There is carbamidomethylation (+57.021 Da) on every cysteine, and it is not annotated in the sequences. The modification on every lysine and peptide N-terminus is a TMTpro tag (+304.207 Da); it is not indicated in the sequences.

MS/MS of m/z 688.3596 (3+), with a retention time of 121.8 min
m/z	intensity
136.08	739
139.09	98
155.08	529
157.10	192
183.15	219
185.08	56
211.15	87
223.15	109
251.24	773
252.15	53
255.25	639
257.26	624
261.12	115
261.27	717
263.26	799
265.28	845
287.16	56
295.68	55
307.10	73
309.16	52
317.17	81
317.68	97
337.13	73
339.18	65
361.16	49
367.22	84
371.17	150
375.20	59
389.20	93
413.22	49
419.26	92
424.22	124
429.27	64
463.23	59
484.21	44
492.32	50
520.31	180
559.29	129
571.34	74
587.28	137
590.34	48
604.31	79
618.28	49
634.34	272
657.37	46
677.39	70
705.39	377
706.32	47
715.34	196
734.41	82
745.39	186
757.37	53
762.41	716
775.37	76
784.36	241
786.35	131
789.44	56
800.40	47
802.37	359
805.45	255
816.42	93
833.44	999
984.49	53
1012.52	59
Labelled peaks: [(136.08, "Y immonium"), (419.26, "b1"), (429.27, "y4"), (492.32, "a2"), (520.31, "b2"), (634.34, "b3"), (677.39, "a4"), (705.39, "b4"), (734.41, "a5"), (745.39, "b5-NH3"), (762.41, "b5"), (805.45, "a6"), (816.42, "b6-NH3"), (833.44, "b6")]
First choice: NTNAGAPPGTAYQSPLSL
Conf.: 85%
Formula: C84[13C]7H144N22[15N]2O30
Monoisotopic mass: 2062.0656 Da
Backbone bonds with an ion: 7 of 17
Neutral mass: 2062.057 Da
Residues the ladder does not order: P7-S14, P15-L18

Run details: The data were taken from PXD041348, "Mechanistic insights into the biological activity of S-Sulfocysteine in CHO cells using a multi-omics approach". The sample was prepared from Cricetulus griseus. The sample: run type: fraction series; strain: CHO-K1 GS; material: cells; extract: tryptic peptides, high pH reversed-phase fraction; fraction: fraction 2. Protein cleavage by trypsin. The spectra were recorded on timsTOF Pro.